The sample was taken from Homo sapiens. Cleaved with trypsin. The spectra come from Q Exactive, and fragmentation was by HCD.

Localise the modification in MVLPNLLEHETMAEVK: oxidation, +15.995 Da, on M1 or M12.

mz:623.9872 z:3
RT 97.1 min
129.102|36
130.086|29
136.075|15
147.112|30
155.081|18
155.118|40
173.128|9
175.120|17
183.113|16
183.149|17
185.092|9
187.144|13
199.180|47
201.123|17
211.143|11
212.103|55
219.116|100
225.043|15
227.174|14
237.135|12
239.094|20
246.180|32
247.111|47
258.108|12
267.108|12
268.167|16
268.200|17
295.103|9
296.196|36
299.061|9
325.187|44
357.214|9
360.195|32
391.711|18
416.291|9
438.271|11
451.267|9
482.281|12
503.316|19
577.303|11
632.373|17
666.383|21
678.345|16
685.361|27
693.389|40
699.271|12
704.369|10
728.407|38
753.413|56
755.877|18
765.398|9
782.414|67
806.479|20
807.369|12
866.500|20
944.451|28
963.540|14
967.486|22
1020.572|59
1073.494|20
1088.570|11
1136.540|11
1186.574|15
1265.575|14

The modification lies on M1, hence M(ox)VLPNLLEHETMAEVK. ion(s): b2 at 247.111, b3 at 360.195 and y8 at 944.451 | fits: M1 | does not fit: M12.

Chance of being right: 99%
Fragment ions: {"129.102": "y1-H2O", "130.086": "y1-NH3", "147.112": "y1", "183.113": "b2-CH4SO", "219.116": "a2", "246.180": "y2", "247.111": "b2", "296.196": "b3-CH4SO", "325.187": "internal LPN", "357.214": "y3-H2O", "360.195": "b3", "438.271": "internal LPNL", "577.303": "y5", "678.345": "y6", "704.369": "internal PNLLEH", "755.877": "y13(2+)", "944.451": "y8", "1073.494": "y9", "1186.574": "y10"}
Probable co-eluting peptide: HVTIIELVGQPPQEVGR (3+), giving y1 175.120, b2 237.135, b4 451.267, y6 685.361, b6 693.389, y7 782.414, b7 806.479